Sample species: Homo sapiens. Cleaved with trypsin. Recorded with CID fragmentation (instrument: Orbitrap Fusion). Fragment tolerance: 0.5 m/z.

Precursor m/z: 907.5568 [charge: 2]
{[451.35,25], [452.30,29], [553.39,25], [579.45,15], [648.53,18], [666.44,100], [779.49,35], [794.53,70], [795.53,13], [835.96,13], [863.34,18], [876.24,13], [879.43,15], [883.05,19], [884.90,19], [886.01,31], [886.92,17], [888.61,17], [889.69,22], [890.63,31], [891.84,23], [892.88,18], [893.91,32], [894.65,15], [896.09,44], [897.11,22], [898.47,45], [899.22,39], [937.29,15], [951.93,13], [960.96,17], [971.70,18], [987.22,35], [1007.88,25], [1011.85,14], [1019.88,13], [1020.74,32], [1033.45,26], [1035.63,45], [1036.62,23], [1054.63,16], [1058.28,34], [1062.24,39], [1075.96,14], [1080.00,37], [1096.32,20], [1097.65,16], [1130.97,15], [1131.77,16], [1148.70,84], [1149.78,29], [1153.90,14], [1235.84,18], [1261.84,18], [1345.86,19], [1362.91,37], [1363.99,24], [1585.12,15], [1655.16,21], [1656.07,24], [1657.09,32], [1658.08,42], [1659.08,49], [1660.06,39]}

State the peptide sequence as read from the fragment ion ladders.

The precursor sits at m/z 907.5568 with charge 2+, so the neutral mass is 1813.099 Da.

In the y series, reading runs from the C-terminus and begins at water plus a proton (19.018):
y1 451.35: +432.33 = K(+304.21)
y2 579.45: +128.10 = Q
y4 779.49: +200.04 = maybe A + E, or L/I + S, or T + V; order not shown
y6 1020.74: +241.25 = maybe L/I + Q; order not shown
y7 1148.70: +127.96 = Q
y8 1261.84: +113.14 = L/I
y9 1362.91: +101.07 = T
Remainder from the last y ion to MH+: 451.20 = F with the terminal +304.21

With a proton (1.007) as the starting point, the b ladder from the N-terminus reads:
b1 452.30: +451.29 = F with the terminal +304.21
b2 553.39: +101.09 = T
b4 794.53: +241.14 = maybe L/I + Q; order not shown
b6 1035.63: +241.10 = maybe L/I + Q; order not shown
b8 1235.84: +200.21 = maybe A + E, or L/I + S, or T + V; order not shown
MH+ - H2O - last b ion: 560.26 = maybe K(+304.21) + Q; order not shown

What the steps support is [+304.2071]-FTLQ{241.10}{200.21}QK[+304.2071]; they leave the rest open. Mass does not tell L from I, so L stands for either.

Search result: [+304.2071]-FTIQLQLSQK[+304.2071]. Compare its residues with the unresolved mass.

LQ weighs 241.143, for the gap of 241.10.
LS weighs 200.116, for the gap of 200.21.
The peptide's calculated mass is 1813.096 Da.

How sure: 0.99
Peak assignments: 451.35 y1, 579.45 y2, 779.49 y4, 1020.74 y6, 1148.70 y7, 1261.84 y8, 1362.91 y9, 452.30 b1, 553.39 b2, 794.53 b4, 1035.63 b6, 1235.84 b8, 648.53 b3-H2O or y3-H2O, 666.44 y3 or b3, 1131.77 b7-NH3 or y7-NH3, 1345.86 y9-NH3 or b9-H2O, 898.47 p-H2O 2+, 795.53 b4 isotope, 1036.62 b6 isotope, 1149.78 y7 isotope, 1363.99 y9 isotope